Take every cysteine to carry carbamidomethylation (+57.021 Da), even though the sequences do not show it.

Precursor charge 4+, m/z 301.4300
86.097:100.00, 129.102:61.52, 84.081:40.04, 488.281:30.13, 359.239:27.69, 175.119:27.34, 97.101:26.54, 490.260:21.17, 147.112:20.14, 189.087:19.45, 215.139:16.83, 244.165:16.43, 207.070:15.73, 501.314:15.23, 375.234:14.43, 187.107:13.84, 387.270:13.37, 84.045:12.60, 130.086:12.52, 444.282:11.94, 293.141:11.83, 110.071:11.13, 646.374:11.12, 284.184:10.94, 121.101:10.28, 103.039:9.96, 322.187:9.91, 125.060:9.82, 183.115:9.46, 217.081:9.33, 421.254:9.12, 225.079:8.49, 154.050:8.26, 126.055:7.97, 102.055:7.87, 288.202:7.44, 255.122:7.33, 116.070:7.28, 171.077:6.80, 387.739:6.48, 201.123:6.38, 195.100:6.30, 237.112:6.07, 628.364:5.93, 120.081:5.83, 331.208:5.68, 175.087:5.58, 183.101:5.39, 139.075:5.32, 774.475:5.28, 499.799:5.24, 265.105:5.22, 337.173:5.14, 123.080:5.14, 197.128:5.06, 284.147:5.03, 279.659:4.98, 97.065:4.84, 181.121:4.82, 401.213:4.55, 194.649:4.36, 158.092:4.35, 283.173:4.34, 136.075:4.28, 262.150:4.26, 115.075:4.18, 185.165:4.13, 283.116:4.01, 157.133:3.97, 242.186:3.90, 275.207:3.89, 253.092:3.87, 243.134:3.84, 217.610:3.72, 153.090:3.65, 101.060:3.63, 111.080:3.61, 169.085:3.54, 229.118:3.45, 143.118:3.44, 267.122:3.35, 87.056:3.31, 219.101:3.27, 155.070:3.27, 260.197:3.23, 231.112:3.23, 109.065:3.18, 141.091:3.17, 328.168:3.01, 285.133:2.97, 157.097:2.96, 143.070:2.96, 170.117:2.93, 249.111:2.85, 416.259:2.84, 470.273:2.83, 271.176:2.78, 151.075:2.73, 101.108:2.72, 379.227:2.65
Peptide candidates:
- VSELKEELKK	confident
Modifications: none; Formula: C53H95N13O18; Theoretical neutral mass: 1201.6918 Da; Bond coverage: 7 of 9; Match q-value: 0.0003; Source protein: Heterogeneous nuclear ribonucleoprotein U (Hnrnpu, Q8VEK3); Protein's organism: Mus musculus; Measured neutral mass: 1201.691 Da
Interpreted peaks:
| m/z | ion |
|---|---|
| 147.112 | y1 |
| 275.207 | y2 |
| 194.649 | y3++ |
| 646.374 | y5 |
| 774.475 | y6 |
| 387.739 | y6++ |
| 444.282 | y7++ |
| 187.107 | b2 |
| 129.102 | y1-H2O |
| 130.086 | y1-NH3 |
| 628.364 | y5-H2O |
| 379.227 | y6-NH3++ |
| 499.799 | y8-H2O++ |
| 84.045 | E-H2O immonium |
| 84.081 | K-NH3 immonium |
| 86.097 | L/I immonium |
| 101.108 | K immonium |
| 102.055 | E immonium |

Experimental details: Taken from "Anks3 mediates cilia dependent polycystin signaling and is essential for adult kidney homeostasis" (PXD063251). The material is from Mus musculus. Experimental condition: strain: Pkd1 flox/flox; Pax8rtTA; TetOCre; material: primary kidney cell culture; extract: anti-Anks3 immunoprecipitate, 75 kDa gel band. Protein digestion was performed with trypsin. The mass spectrometer used for acquisition was Q Exactive Plus.